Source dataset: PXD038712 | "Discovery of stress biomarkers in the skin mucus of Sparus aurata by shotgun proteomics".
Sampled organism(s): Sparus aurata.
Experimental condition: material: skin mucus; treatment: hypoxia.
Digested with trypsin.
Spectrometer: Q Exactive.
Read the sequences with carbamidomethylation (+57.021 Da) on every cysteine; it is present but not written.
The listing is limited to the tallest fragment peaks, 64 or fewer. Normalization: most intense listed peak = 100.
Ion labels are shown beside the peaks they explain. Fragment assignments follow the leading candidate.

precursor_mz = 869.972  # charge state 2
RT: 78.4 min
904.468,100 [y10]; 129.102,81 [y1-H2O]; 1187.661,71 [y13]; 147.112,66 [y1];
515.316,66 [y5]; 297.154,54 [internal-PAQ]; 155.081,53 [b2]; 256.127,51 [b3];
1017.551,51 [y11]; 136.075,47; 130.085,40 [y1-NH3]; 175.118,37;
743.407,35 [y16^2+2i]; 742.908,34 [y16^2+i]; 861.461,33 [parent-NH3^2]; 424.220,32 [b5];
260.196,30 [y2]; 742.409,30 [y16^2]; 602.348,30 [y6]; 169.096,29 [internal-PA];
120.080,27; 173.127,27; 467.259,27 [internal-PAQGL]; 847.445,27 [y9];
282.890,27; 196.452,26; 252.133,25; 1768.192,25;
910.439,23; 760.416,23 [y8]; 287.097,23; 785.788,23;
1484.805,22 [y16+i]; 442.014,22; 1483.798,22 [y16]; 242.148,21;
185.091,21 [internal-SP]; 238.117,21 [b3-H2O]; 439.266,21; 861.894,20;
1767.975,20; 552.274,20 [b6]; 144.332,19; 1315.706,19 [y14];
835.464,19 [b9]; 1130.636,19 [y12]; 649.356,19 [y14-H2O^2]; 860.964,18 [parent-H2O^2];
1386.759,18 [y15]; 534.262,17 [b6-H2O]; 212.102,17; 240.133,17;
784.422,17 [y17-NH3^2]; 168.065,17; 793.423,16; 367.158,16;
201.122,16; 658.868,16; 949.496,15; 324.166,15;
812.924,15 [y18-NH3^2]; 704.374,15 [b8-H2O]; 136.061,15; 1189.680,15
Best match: PGTPAQGLLGSSASPSAIK
Est. probability: 99%
Mods: none; Chemical formula: C75H127N21O26; Calculated mass: 1737.9261 Da; Intensity explained: 67%; Cleavages seen: 14 of 18; Source protein: Proline rich mitotic checkpoint control factor (PRCC, A0A671VWI3); Residues: 160-178; Organism: Sparus aurata; Neutral mass: 1737.929 Da